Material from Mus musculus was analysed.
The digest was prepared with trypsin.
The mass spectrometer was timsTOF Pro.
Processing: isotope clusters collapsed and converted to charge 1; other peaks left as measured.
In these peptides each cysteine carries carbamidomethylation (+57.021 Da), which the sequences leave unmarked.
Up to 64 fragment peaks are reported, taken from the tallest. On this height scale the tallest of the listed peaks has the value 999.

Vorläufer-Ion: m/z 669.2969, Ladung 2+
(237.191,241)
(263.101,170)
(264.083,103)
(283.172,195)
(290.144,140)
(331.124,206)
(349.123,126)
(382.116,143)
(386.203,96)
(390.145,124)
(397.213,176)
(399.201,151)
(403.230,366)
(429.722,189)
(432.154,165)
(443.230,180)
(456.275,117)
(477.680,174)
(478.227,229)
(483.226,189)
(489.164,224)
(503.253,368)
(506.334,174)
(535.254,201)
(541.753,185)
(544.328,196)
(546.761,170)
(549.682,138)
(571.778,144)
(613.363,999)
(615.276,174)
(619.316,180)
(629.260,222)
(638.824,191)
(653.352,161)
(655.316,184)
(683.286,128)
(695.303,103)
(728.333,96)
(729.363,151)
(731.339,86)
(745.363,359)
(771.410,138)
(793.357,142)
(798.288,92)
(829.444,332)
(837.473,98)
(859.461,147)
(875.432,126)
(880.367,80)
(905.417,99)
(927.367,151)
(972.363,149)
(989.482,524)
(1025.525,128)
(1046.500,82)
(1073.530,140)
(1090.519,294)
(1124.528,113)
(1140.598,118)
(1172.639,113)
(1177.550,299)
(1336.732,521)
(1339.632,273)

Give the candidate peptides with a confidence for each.
CSTCSEPILDR
Est. probability: 0.99

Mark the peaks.
613.36 y5, 989.48 y8, 403.23 y3, 829.44 y7, 1177.55 y10, 1090.52 y9, 290.14 y2, 349.12 b3, 386.20 y3-NH3

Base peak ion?
m/z 613.363 is assigned as y5, that is, the last 5 residues (PILDR), charge 1+.

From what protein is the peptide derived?
Thyroid receptor-interacting protein 6 (Trip6, Q9Z1Y4), residues 343 to 353.

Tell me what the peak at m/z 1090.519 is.
Assignment for m/z 1090.519: y9, i.e. the last 9 residues (TCSEPILDR), charge 1+.

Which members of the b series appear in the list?
b3.